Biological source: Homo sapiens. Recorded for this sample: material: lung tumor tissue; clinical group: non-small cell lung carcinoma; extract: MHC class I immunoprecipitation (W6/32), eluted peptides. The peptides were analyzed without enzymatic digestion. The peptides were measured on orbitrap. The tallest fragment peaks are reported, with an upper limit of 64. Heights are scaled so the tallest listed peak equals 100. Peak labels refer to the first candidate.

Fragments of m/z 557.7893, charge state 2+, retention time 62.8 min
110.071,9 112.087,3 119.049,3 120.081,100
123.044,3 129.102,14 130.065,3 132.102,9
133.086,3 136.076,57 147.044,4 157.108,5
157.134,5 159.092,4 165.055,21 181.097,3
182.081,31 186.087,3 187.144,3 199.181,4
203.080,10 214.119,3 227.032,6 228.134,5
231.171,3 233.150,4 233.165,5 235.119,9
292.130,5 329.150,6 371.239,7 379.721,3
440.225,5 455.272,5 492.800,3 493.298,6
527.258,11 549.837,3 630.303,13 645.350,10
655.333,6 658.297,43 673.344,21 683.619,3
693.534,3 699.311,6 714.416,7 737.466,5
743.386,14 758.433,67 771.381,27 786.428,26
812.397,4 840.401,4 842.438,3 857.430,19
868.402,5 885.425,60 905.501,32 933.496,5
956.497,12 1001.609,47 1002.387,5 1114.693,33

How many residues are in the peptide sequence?
The peptide has 9 residues.

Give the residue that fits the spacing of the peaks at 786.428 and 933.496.
gap=147.068; residue=phenylalanine (F); residue mass=147.068

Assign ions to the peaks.
182.08  y1
329.15  y2
455.27  b4
673.34  b6
786.43  b7
933.50  b8
655.33  b6-H2O
157.13  a2
645.35  a6
758.43  a7
905.50  a8
112.09  immonium R-NH3
120.08  immonium F
136.08  immonium Y

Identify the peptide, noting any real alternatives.
1) LANRMSLFY - 95%
Likely interfering peptide: RPADSMLNVL/2 at m/z 558.30, with y1 132.10, y2 231.17, b4 440.23, b5 527.26, b6 658.30, b7 771.38, b8 885.43